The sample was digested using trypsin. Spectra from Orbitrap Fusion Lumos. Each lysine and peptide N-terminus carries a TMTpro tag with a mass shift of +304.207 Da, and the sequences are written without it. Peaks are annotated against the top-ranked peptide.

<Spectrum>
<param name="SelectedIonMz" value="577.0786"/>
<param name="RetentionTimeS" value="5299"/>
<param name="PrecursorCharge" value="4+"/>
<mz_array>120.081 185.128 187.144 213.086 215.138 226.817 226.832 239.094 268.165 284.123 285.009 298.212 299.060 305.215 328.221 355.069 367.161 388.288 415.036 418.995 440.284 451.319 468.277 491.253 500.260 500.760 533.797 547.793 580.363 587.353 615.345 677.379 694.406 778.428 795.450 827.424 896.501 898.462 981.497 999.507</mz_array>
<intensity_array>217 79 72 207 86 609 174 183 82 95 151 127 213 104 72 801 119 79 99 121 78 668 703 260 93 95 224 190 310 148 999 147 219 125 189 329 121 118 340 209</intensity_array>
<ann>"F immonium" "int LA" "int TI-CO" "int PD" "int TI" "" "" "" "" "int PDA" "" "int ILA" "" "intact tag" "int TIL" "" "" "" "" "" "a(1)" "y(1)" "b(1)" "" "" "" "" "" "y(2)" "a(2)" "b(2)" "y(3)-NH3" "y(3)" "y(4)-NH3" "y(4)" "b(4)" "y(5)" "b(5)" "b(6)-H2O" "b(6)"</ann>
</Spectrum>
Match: YFPDATILALTTNEK
Posterior probability: 99%
Error: -0.4 ppm; Explained intensity: 62%; Precursor neutral mass: 2304.285 Da; Order not shown by the fragments: P3-D4, I7-L10